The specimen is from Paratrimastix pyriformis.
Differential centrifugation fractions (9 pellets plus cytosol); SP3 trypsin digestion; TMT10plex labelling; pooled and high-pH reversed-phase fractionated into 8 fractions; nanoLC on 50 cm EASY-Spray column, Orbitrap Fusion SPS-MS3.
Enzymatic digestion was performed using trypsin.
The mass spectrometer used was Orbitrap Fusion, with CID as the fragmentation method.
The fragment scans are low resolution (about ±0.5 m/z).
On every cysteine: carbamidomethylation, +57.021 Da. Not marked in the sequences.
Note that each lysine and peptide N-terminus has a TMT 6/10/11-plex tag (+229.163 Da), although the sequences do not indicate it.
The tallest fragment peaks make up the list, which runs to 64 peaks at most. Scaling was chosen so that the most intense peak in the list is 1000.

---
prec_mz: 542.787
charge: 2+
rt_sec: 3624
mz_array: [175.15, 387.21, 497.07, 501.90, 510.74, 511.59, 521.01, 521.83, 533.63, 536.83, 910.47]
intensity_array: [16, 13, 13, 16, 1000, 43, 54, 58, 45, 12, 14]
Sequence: TFM[+15.9949]VGER
ID confidence: low
Neutral mass: 1083.559 Da
Ions assigned: y1 at 175.15 | parent-H2O 2+ at 533.63 | b6 at 910.47